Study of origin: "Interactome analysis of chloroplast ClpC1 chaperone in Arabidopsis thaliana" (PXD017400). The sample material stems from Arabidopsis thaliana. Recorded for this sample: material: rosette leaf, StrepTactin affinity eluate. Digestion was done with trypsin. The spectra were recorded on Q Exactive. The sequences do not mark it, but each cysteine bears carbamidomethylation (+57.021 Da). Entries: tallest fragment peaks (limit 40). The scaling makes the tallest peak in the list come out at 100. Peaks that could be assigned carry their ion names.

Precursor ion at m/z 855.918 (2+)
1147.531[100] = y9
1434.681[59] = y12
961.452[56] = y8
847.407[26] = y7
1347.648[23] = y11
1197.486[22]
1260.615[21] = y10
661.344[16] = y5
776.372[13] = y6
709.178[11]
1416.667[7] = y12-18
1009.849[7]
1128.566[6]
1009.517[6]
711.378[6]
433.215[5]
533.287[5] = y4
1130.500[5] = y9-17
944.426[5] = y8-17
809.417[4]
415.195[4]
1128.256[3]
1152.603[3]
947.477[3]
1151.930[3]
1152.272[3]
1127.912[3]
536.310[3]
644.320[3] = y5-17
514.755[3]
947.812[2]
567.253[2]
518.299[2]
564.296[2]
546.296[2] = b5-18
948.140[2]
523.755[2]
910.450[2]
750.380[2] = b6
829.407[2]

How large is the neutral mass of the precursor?
1709.821 Da [(m/z − 1.00728) × 2].

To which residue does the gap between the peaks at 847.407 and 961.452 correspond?
Spacing 114.045 -> asparagine (N), residue mass 114.043.

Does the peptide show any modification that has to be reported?
No, none to report.

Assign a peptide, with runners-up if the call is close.
LYSSLWNADQWATR
Confidence in the match: very high

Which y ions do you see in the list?
y4, y5, y6, y7, y8, y9, y10, y11 and y12.